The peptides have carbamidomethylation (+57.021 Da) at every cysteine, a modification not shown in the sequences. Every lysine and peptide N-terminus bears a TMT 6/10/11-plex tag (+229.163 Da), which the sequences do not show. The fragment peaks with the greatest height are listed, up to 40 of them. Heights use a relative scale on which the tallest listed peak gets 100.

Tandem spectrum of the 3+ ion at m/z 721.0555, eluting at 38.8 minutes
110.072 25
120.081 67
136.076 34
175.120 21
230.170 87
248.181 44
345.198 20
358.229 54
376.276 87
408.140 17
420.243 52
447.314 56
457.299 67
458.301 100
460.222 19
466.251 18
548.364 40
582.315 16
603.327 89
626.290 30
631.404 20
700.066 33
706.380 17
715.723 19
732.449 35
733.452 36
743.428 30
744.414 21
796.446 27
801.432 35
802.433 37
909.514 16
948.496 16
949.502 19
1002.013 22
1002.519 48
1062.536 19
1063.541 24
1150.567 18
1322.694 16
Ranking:
  AGQTTYSGVIDCFRK: 0.60
Ion assignments: 120.081 Imm-F | 136.076 Imm-Y | 230.170 intact tag | 358.229 b2 | 376.276 y1 | 420.243 y4²⁺ | 458.301 a3 | 603.327 y8-H2O²⁺ | 1322.694 b11
Probable co-eluting peptide: STGGAPTFNVTVTM[+15.9949]TAK (3+, m/z 719.73): 447.314 y2 | 548.364 y3 | 796.446 y5 | 801.432 b7 | 948.496 b8 | 1062.536 b9

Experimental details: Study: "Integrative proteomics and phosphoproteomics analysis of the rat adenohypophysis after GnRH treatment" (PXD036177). Species of origin: Rattus norvegicus. Recorded for this sample: material: adenohypophysis; multiplexed conditions: negative control and GnRH (gonadorelin) treated. The peptides come from proteins digested with trypsin. For these measurements the instrument was Q Exactive HF and fragmentation was done by HCD.